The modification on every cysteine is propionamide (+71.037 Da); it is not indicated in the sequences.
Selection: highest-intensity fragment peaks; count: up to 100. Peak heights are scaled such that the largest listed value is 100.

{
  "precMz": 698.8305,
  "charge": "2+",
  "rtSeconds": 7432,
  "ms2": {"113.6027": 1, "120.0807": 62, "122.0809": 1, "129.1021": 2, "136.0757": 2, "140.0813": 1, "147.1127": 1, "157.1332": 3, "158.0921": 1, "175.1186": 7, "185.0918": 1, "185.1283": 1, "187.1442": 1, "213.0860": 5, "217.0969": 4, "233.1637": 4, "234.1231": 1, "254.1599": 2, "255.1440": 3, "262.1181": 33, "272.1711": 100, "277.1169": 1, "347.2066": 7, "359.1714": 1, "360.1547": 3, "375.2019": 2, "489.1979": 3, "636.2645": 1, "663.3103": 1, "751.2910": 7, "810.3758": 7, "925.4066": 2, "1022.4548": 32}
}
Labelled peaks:
mz,ion
175.1186,y1
272.1711,y2
663.3103,y5
810.3758,y6
925.4066,y7
1022.4548,y8
262.1181,b3
375.2019,b4
158.0921,y1-NH3
254.1599,y2-H2O
255.1440,y2-NH3
234.1231,a3
347.2066,a4
185.0918,int PD-CO
213.0860,int PD
277.1169,int FE
360.1547,int PDF
489.1979,int PDFE
636.2645,int PDFEF
751.2910,int PDFEFD
120.0807,F immonium
Top candidate: GGFIPDFEFDPR
Est. probability: 0.99
Not ruled out: n/a
Modified residues: none
Matched intensity: 92%
Source protein: Ketosynthase family 3 (KS3) domain-containing protein (PANT1444_LOCUS3991, A0A7S0E519)
Neutral mass: 1395.646 Da
Order taken from the database: G1-F3, E8-D10

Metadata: Conditions of this sample: method: Q Exactive HF. Protease: trypsin. The spectra were recorded with HCD fragmentation.